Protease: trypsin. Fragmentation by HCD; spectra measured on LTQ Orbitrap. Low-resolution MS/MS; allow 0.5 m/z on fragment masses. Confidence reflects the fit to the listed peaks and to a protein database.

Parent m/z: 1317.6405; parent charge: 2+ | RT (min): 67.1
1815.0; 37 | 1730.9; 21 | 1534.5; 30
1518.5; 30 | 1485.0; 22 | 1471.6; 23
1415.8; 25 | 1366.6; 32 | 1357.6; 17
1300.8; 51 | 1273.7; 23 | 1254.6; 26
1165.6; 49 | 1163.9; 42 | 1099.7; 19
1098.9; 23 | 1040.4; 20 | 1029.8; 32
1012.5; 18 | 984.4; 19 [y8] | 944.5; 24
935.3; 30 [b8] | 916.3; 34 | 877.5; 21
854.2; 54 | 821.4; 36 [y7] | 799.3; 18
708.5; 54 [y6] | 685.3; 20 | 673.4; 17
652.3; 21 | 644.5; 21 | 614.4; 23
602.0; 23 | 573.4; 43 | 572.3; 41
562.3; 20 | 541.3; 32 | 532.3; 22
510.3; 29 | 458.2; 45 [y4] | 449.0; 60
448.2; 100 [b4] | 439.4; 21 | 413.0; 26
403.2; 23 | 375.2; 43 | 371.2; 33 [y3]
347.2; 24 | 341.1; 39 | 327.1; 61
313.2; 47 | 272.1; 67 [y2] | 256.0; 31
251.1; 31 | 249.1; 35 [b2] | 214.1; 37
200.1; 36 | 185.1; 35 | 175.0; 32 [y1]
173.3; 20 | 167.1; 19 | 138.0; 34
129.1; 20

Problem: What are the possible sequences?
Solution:
#1 TM(+15.99)QALPYNTQGNSNNYLHLSVPR (prob. 99%)

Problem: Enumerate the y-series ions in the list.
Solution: y1, y2, y3, y4, y6, y7 and y8.

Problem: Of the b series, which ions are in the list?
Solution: b2, b4 and b8.